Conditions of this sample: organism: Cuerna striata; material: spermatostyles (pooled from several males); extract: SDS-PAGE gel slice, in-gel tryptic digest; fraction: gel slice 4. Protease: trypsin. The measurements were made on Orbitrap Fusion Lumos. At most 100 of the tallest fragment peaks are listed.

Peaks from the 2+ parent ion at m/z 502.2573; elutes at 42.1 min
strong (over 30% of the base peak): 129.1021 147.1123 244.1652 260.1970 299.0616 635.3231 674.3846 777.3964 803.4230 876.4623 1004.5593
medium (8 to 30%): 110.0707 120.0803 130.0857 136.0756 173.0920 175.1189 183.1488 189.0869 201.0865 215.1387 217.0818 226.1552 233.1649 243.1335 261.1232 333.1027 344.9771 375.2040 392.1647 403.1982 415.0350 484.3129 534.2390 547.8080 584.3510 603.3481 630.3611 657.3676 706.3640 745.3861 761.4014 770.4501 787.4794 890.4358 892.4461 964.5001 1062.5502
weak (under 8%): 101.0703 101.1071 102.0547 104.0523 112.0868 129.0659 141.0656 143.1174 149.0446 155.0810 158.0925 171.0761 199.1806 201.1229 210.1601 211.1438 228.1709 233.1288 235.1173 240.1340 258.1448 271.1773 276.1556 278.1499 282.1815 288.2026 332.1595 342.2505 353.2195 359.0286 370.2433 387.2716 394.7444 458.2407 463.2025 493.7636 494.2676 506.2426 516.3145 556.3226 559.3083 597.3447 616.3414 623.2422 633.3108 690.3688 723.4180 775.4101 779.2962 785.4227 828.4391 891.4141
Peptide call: AEEASEVLR (prob. 90%)
Calculated monoisotopic mass: 1002.4982 Da | Error: +1.8 ppm | Neutral mass: 1002.500 Da
Ion assignments: y1 at 175.1189 | y2 at 288.2026 | y3 at 387.2716 | y4 at 516.3145 | y5 at 603.3481 | y6 at 674.3846 | y7 at 803.4230 | b2 at 201.0865 | y1-NH3 at 158.0925 | y2-NH3 at 271.1773 | y3-NH3 at 370.2433 | y7-H2O at 785.4227 | a2 at 173.0920 | immonium E at 102.0547 | immonium R-NH3 at 112.0868
Probable second peptide in the scan: KVAAPYMPK [z=2] - y1 at 147.1123 | b2 at 228.1709 | y2 at 244.1652 | y3 at 375.2040 | b6 at 630.3611 | y5 at 635.3231 | y6 at 706.3640 | b7 at 761.4014 | y7 at 777.3964 | y8 at 876.4623